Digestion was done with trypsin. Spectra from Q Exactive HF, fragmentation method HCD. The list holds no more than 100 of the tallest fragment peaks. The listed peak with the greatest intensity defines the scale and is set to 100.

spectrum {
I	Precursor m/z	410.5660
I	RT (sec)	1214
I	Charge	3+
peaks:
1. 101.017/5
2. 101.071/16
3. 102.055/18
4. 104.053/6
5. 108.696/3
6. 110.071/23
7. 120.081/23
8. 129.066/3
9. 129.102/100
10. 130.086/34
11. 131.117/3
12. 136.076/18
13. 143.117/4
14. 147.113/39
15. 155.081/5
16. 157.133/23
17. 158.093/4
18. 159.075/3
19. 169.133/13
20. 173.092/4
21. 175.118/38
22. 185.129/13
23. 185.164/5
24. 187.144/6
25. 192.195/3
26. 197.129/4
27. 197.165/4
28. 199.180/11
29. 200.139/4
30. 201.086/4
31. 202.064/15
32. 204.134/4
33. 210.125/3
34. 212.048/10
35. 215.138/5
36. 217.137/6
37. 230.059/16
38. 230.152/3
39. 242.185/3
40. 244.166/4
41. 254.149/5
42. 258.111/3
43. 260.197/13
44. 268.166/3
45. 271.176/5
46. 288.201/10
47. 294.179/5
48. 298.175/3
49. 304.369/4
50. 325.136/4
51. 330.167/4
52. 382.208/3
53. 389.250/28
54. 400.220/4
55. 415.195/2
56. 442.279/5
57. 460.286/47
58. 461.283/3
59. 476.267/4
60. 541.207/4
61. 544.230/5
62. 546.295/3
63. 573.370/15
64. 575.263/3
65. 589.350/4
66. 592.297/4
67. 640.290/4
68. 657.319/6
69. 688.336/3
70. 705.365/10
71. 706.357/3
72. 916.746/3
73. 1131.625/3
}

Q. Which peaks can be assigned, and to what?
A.
- 175.118: y1 +R
- 288.201: y2 +L
- 389.250: y3 +T
- 460.286: y4 +A
- 573.370: y5 +L
- 200.139: b2 +AK
- 271.176: b3 +A
- 400.220: b4 +E
- 657.319: b6 +EQ
- 158.093: y1-NH3
- 442.279: y4-H2O
- 254.149: b3-NH3
- 382.208: b4-H2O
- 640.290: b6-NH3
- 101.071: Q immonium
- 102.055: E immonium

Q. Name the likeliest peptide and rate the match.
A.
1. AKAEEQLATLR - 98%

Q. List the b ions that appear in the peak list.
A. b2, b3, b4 and b6.

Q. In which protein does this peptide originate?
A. Uncharacterized protein (PCOR1329_LOCUS40561, A0ABN9TNI3, Prorocentrum cordatum), residues 1036 to 1046 (other genes whose proteins hold it: 6).

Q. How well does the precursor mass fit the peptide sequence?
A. Compared with the calculated m/z (410.5665), the error amounts to -1.1 ppm.

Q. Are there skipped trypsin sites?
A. 1, C-terminal to K2.